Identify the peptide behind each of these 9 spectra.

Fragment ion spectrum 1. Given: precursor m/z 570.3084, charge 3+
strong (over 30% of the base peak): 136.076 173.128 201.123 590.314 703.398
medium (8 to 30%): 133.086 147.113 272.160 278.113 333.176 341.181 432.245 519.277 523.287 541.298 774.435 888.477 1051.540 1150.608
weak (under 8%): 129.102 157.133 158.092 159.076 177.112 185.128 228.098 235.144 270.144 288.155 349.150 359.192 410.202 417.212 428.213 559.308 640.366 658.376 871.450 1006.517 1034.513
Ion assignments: 129.102 (y1-H2O), 136.076 (immonium Y), 147.113 (y1), 157.133 (int. LA-CO), 159.076 (int. AS), 173.128 (a2), 185.128 (int. LA), 201.123 (b2), 270.144 (int. SSI-H2O), 272.160 (b3), 278.113 (int. YN), 288.155 (int. SSI), 333.176 (y3), 341.181 (b4-H2O), 349.150 (int. YNA), 359.192 (b4), 428.213 (b5-H2O), 432.245 (y4), 519.277 (y5), 541.298 (b6-H2O), 559.308 (b6), 590.314 (y6), 640.366 (b7-H2O), 658.376 (b7), 703.398 (y7), 774.435 (y8), 871.450 (y9-NH3), 888.477 (y9), 1006.517 (b10), 1034.513 (y10-NH3), 1051.540 (y10), 1150.608 (y11)
Putative IDs:
1. SLASSIVYNALASVGEK 99%
Molecular formula: C75H125N19O26; Bond coverage: 13 of 16; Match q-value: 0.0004; Source protein: Small ribosomal subunit protein uS7 (rpsG, P74229); Order taken from the database: S1-L2, S5-I6, G15-E16

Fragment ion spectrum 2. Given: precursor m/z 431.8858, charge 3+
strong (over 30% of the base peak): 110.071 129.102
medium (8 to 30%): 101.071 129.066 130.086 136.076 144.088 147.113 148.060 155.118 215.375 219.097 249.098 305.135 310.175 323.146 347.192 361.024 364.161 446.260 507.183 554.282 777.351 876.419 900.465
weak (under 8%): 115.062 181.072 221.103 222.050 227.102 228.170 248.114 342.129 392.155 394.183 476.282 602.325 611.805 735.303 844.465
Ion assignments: 101.071 (a2), 110.071 (immonium H), 129.066 (b2), 148.060 (y1), 219.097 (y2), 323.146 (int. GQH), 342.129 (int. PED), 347.192 (y3), 364.161 (int. HPE), 394.183 (b4), 446.260 (y4), 554.282 (int. PEDLV), 611.805 (y11(2+)), 735.303 (b7), 900.465 (y8)
Putative IDs:
1. AGQHPEDLVKAE 99%
Molecular formula: C55H88N16O20; Bond coverage: 8 of 11; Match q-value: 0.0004; Source protein: NAD(P)H-quinone oxidoreductase subunit I (ndhI, P26525); Order taken from the database: Q3-H4, P5-D7

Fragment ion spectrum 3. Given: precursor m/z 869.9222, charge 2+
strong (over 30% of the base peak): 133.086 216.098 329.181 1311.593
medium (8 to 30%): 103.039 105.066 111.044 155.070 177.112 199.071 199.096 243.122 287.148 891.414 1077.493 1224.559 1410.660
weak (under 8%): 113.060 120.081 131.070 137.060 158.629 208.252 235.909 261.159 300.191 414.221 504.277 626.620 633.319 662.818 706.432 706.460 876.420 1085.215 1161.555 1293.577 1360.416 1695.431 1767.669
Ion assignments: 120.081 (immonium F), 199.071 (b2-NH3), 216.098 (b2), 300.191 (int. LVS), 329.181 (b3), 504.277 (y5), 633.319 (y6), 891.414 (y9), 1077.493 (y10), 1224.559 (y11), 1293.577 (y12-H2O), 1311.593 (y12), 1410.660 (y13)
Putative IDs:
1. SQLVSFWGNSEANTAK 99%
Molecular formula: C76H115N21O26; Bond coverage: 8 of 15; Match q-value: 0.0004; Source protein: Biliverdin reductase (bvdR, P72782); Order taken from the database: S1-Q2, G8-S10, A12-K16

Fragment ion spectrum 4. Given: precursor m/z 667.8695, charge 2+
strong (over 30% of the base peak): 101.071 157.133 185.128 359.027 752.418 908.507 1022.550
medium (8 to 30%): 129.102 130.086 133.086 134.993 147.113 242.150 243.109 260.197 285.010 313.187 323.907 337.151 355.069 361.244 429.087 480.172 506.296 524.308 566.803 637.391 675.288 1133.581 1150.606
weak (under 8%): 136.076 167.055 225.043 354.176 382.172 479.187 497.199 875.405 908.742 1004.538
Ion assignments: 101.071 (immonium Q), 129.102 (y1-H2O), 130.086 (y1-NH3), 136.076 (immonium Y), 147.113 (y1), 157.133 (a2), 185.128 (b2), 242.150 (int. LQ), 243.109 (int. QN), 260.197 (y2), 313.187 (b3), 361.244 (y3), 506.296 (y4-H2O), 524.308 (y4), 566.803 (y10-H2O(2+)), 637.391 (y5), 752.418 (y6), 908.507 (y8), 1004.538 (y9-H2O), 1022.550 (y9), 1133.581 (y10-NH3), 1150.606 (y10)
Putative IDs:
1. ALQNGVDIYTLK 99%
Molecular formula: C60H99N15O19; Bond coverage: 9 of 11; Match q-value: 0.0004; Source protein: Hydrogenase component (ssl3044, P74283); Order taken from the database: A1-L2, G5-V6

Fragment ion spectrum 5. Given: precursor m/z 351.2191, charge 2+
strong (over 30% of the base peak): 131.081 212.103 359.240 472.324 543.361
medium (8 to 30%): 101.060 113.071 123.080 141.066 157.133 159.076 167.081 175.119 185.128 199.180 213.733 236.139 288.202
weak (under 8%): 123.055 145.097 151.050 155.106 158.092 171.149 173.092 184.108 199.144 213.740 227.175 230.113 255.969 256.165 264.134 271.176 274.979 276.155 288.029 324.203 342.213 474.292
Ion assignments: 131.081 (a2), 141.066 (b2-H2O), 145.097 (int. TA-CO), 157.133 (int. AL-CO), 158.092 (y1-NH3), 159.076 (b2), 173.092 (int. TA), 175.119 (y1), 185.128 (int. AL), 212.103 (b3-H2O), 230.113 (b3), 256.165 (int. ALA), 271.176 (y2-NH3), 288.202 (y2), 342.213 (parent-H2O(2+)), 359.240 (y3), 472.324 (y4), 543.361 (y5)
Putative IDs:
1. GTALALR 99%
Molecular formula: C30H56N10O9; Bond coverage: 5 of 6; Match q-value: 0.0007; Source protein: Small ribosomal subunit protein uS7 (rpsG, P74229); Order taken from the database: G1-T2

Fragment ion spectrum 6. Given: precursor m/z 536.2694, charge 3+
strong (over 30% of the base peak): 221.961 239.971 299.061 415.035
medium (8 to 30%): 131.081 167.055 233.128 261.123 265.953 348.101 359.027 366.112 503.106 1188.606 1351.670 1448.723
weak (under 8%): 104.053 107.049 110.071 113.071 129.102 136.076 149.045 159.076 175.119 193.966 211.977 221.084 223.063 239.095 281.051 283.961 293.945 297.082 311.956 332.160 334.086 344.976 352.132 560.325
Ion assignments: 131.081 (a2), 136.076 (immonium Y), 159.076 (b2), 175.119 (y1), 560.325 (y5), 1188.606 (y12), 1351.670 (y13), 1448.723 (y14)
Putative IDs:
1. GTPYAAQTAADSAARR 90%
Molecular formula: C66H107N23O24; Bond coverage: 5 of 15; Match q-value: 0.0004; Source protein: Small ribosomal subunit protein uS11 (rpsK, P73298); Order taken from the database: G1-T2, A5-D11, S12-R15

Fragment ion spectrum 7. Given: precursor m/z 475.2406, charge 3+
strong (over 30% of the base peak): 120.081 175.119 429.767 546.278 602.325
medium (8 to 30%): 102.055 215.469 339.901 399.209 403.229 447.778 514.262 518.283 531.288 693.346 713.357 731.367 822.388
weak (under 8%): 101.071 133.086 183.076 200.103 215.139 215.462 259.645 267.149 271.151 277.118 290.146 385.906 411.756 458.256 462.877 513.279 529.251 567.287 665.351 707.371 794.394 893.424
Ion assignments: 101.071 (immonium Q), 102.055 (immonium E), 120.081 (immonium F), 175.119 (y1), 200.103 (int. AQ), 271.151 (b2), 277.118 (int. FE), 290.146 (y2), 399.209 (b3), 403.229 (y3), 513.279 (y4-H2O), 514.262 (y4-NH3), 518.283 (a4), 529.251 (b4-NH3), 531.288 (y4), 546.278 (b4), 602.325 (y5), 665.351 (a5), 693.346 (b5), 713.357 (y6-H2O), 731.367 (y6), 794.394 (a6), 822.388 (b6), 893.424 (b7)
Putative IDs:
1. NRQFFEAQIDR 99%
Molecular formula: C62H94N20O19; Bond coverage: 9 of 10; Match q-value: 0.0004; Source protein: Sll1734 protein (sll1734, P73393); Order taken from the database: N1-R2

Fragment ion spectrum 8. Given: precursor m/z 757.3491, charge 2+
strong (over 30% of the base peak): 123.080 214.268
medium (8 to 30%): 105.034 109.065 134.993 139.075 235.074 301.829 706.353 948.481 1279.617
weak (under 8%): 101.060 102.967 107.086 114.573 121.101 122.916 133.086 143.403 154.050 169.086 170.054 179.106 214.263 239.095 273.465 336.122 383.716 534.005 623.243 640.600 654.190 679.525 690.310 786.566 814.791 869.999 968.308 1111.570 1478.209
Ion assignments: 235.074 (b2), 336.122 (b3), 706.353 (y6), 948.481 (y8), 1279.617 (y11)
Putative IDs:
1. SM(ox)TTELEITEGMR 90%
Molecular formula: C60H104N16O25S2; Bond coverage: 4 of 12; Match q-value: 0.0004; Source protein: Chaperonin GroEL 1 (groEL1, Q05972); Order taken from the database: S1-M2, T4-E5, L6-E7, I8-R13

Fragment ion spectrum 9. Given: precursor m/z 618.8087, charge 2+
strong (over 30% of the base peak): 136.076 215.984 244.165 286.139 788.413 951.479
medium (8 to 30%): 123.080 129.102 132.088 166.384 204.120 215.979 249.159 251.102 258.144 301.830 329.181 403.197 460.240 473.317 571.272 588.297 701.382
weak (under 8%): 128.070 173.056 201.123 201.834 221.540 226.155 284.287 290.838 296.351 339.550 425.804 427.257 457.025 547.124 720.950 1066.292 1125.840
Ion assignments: 129.102 (y1-H2O), 136.076 (immonium Y), 173.056 (b2), 201.123 (int. SI), 226.155 (y2-H2O), 244.165 (y2), 251.102 (int. YS), 258.144 (a3), 286.139 (b3), 329.181 (int. SIQ), 460.240 (y4), 571.272 (y5-NH3), 588.297 (y5), 701.382 (y6), 788.413 (y7), 951.479 (y8)
Putative IDs:
1. GDLYSIQSEPK 99%
Molecular formula: C54H85N13O20; Bond coverage: 7 of 10; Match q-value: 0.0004; Source protein: Sll1785 protein (sll1785, P73600); Order taken from the database: G1-D2, S8-E9, P10-K11

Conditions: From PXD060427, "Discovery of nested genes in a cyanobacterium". The sample originates from Synechocystis sp. PCC 6803. Digestion enzyme: trypsin. Acquisition was done on Q Exactive HF. Multiply charged fragments may be listed at their singly charged m/z, since the data were charge-deconvoluted.